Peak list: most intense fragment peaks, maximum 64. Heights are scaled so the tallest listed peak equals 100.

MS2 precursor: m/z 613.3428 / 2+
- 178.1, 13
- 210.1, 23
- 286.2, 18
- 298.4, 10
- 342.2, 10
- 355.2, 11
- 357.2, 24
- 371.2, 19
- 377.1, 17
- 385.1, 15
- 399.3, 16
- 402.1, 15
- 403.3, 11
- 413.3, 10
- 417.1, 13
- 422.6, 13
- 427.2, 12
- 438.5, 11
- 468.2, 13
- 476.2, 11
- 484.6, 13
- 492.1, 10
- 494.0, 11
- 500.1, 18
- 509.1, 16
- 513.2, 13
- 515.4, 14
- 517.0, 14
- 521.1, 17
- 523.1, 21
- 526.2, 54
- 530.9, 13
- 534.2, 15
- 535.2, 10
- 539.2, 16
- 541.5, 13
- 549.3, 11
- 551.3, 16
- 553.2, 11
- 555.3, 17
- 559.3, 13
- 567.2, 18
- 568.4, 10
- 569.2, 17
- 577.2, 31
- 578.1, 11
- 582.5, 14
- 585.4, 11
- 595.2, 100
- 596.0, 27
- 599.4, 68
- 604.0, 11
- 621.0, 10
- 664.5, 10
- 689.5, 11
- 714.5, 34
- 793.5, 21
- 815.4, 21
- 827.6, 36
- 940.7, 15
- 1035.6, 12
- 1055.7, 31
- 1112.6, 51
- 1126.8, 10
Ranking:
1. VADLLDPDVLR (0.99)
Chemical formula: C54H92N14O18; Theoretical neutral mass: 1224.6714 Da; Precursor mass error: -0.3 ppm; Explained intensity: 21%; Precursor neutral mass: 1224.671 Da
Peak identities:
- 178.1, 13 = none
- 210.1, 23 = none
- 286.2, 18 = b3
- 298.4, 10 = none
- 342.2, 10 = none
- 355.2, 11 = none
- 357.2, 24 = none
- 371.2, 19 = a4
- 377.1, 17 = none
- 385.1, 15 = none
- 399.3, 16 = b4
- 402.1, 15 = none
- 403.3, 11 = none
- 413.3, 10 = none
- 417.1, 13 = none
- 422.6, 13 = none
- 427.2, 12 = none
- 438.5, 11 = none
- 468.2, 13 = none
- 476.2, 11 = none
- 484.6, 13 = none
- 492.1, 10 = none
- 494.0, 11 = none
- 500.1, 18 = none
- 509.1, 16 = none
- 513.2, 13 = none
- 515.4, 14 = none
- 517.0, 14 = none
- 521.1, 17 = none
- 523.1, 21 = none
- 526.2, 54 = none
- 530.9, 13 = none
- 534.2, 15 = none
- 535.2, 10 = none
- 539.2, 16 = none
- 541.5, 13 = none
- 549.3, 11 = none
- 551.3, 16 = none
- 553.2, 11 = none
- 555.3, 17 = none
- 559.3, 13 = none
- 567.2, 18 = none
- 568.4, 10 = none
- 569.2, 17 = none
- 577.2, 31 = none
- 578.1, 11 = none
- 582.5, 14 = none
- 585.4, 11 = none
- 595.2, 100 = none
- 596.0, 27 = none
- 599.4, 68 = y5
- 604.0, 11 = none
- 621.0, 10 = none
- 664.5, 10 = none
- 689.5, 11 = none
- 714.5, 34 = y6
- 793.5, 21 = none
- 815.4, 21 = none
- 827.6, 36 = y7
- 940.7, 15 = y8
- 1035.6, 12 = none
- 1055.7, 31 = y9
- 1112.6, 51 = none
- 1126.8, 10 = y10

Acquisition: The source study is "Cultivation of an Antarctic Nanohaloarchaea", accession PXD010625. Experimental condition: run type: fraction series; organism: Candidatus Nanohaloarchaeum antarcticus with Halorubrum lacusprofundi (enrichment co-culture); material: cells (whole cell protein extract); extract: SDS-PAGE gel slice, in-gel trypsin digest; fraction: gel slice above 315 kDa. Protein cleavage by trypsin. Recorded on Orbitrap Fusion Lumos. Expect fragment mass errors of up to 0.5 m/z.